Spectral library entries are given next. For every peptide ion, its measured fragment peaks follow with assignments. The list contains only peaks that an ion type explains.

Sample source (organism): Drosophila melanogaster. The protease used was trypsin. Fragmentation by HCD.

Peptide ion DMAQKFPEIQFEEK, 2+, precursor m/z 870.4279
101.072 221 imm(Q)
120.082 311 imm(F)
129.103 499 y1-H2O
147.113 161 y1
200.104 211 internal-AQ
219.081 393 a2
247.076 660 b2
258.146 174 y2-H2O
276.156 160 y2
318.112 327 b3
446.173 194 b4
552.270 227 y4
680.327 119 y5
703.325 96 b6-H2O
721.337 420 b6
793.411 129 y6
1019.508 999 y8
1166.580 530 y9
1294.670 212 y10
1295.675 244 y10 isotope
ID confidence: probable

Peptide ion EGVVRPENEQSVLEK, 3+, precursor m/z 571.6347
102.056 545 a1
129.103 761 y1-H2O
130.087 314 y1-NH3
147.113 750 y1
187.072 252 b2
258.146 434 a3
276.157 593 y2
389.241 729 y3
523.301 767 b5-H2O
575.343 999 y5
664.846 451 y11++
686.378 300 y6-NH3
703.399 386 y6
714.382 281 y12++
749.397 599 b7-H2O
863.442 741 b8-H2O
992.480 385 b9-H2O
ID confidence: confident

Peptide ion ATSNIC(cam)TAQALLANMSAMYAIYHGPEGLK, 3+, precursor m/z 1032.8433
136.076 213 imm(Y)
145.098 247 a2
147.114 230 y1
173.093 448 b2
185.129 197 internal-AL
202.083 447 internal-SN
242.115 260 b3-H2O
313.190 182 internal-QAL
315.168 277 internal-SNI
317.220 205 y3
356.158 325 b4-H2O
357.142 218 b4-NH3
374.167 450 b4
459.259 346 a5
470.227 300 b5-NH3
487.253 875 b5
543.312 164 y5
600.338 999 y6
737.399 666 y7
900.464 830 y8
926.943 385 y17++
1013.545 412 y9
1084.585 475 y10
1247.640 489 y11
1378.692 339 y12
1449.724 298 y13
1536.753 340 y14
1781.844 247 y16
1852.875 204 y17
ID confidence: confident

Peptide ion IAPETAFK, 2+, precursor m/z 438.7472
102.056 118 imm(E)
120.082 568 imm(F)
129.103 817 y1-H2O
130.087 307 y1-NH3
147.113 423 y1
157.134 693 a2
173.093 141 internal-TA
185.129 397 b2
199.109 173 internal-PE-CO
227.104 201 internal-PE
294.183 189 y2
328.151 140 internal-PET
346.686 729 y6++
365.219 136 y3
399.188 211 internal-APET
466.268 404 y4
595.312 273 y5
675.334 136 y6-NH3
692.365 999 y6
ID confidence: confident